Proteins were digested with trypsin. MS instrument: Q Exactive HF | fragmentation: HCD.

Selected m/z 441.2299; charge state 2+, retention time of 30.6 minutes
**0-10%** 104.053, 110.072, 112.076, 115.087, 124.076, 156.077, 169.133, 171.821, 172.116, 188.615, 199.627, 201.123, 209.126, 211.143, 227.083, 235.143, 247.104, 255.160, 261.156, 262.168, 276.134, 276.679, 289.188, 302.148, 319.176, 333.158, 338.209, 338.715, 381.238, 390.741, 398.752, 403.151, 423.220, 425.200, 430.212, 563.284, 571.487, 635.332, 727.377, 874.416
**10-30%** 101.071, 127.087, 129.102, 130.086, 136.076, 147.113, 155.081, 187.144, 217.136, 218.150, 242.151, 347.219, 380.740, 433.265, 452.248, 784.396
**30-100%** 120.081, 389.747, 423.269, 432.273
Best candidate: PGFQYAAK
Confidence: almost certain
Modified residues: none
Molecular formula: C42H60N10O11
Monoisotopic mass: 880.4443 Da
Matched intensity: 37%
Bonds covered: 7 of 7
Measured neutral mass: 880.445 Da
Residues the ladder does not order: none
Peak identities:
147.11,y1
218.15,y2
289.19,y3
452.25,y4
727.38,y6
784.40,y7
155.08,b2
302.15,b3
430.21,b4
129.10,y1-18
130.09,y1-17
201.12,y2-17
563.28,y5-17
127.09,a2
333.16,internal-GFQ
101.07,imm Q
120.08,imm F
136.08,imm Y